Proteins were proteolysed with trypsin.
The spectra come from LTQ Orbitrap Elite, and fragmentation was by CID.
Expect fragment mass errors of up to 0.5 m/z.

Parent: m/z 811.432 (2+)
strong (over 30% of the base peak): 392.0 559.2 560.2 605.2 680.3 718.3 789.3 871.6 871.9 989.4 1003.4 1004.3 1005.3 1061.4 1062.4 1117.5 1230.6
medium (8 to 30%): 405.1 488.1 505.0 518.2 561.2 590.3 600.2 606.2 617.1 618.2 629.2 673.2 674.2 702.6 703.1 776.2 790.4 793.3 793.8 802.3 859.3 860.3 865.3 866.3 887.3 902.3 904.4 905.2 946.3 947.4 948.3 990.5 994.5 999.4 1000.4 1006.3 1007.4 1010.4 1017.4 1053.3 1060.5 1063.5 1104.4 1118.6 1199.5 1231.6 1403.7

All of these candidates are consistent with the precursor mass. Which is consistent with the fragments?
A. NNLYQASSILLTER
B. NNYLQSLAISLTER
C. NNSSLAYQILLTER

It is B, NNYLQSLAISLTER.

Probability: 99%
Fragment matches:
b3	392.0
y3	405.1
b4-NH3	488.1
b4	505.0
y4	518.2
y10++	559.2
y5	605.2
y5 isotope	606.2
b6-NH3	703.1
y6	718.3
y7	789.3
y7 isotope	790.4
precursor-H2O++	802.3
b8-NH3	887.3
y8	902.3
b8	904.4
y9	989.4
y9 isotope	990.5
b9-H2O	999.4
b9-NH3	1000.4
b9	1017.4
b10	1104.4
y10	1117.5
y10 isotope	1118.6
b11-H2O	1199.5
y11	1230.6
y11 isotope	1231.6